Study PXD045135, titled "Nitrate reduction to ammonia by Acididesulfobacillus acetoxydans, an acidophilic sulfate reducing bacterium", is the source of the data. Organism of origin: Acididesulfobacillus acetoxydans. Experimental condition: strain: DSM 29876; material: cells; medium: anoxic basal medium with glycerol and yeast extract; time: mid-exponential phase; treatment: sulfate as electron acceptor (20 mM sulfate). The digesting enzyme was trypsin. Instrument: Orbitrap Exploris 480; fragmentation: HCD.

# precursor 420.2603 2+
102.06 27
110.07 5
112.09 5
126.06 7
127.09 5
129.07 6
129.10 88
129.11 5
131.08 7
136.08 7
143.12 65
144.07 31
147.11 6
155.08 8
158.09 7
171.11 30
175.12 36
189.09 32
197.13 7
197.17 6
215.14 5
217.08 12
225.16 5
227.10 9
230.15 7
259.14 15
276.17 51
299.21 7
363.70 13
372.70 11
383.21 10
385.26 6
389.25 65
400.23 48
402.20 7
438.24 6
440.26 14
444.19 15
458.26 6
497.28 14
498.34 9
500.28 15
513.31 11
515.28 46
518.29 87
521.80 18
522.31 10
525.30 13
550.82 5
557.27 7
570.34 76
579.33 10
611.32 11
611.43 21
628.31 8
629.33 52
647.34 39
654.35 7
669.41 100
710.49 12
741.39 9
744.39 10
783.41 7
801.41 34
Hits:
#1 AVVGLPQR, probability 0.99
Modified residues: none
Calculated monoisotopic mass: 838.5025 Da
Precursor mass error: +4.2 ppm
Backbone bonds with an ion: 5 of 7
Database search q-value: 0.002
Protein match: Ribonucleoside-diphosphate reductase (DEACI_0682, A0A8S0VVS0)
Residues: 435-442
Stretches of unproven order: A1-V2, P6-Q7
Peak annotations: 112.09 [imm(R-NH3)]; 129.11 [imm(R)]; 143.12 [a2]; 158.09 [y1-NH3]; 171.11 [b2]; 175.12 [y1]; 383.21 [y3-NH3]; 400.23 [y3]; 513.31 [y4]; 570.34 [y5]; 669.41 [y6]
Probably mixed in: DTKLGPEEITR, charge 3, m/z 420.23; its peaks: 217.08 [b2]; 276.17 [y2]; 389.25 [y3]; 458.26 [b4]; 515.28 [b5]; 518.29 [y4]; 647.34 [y5]; 744.39 [y6]; 801.41 [y7]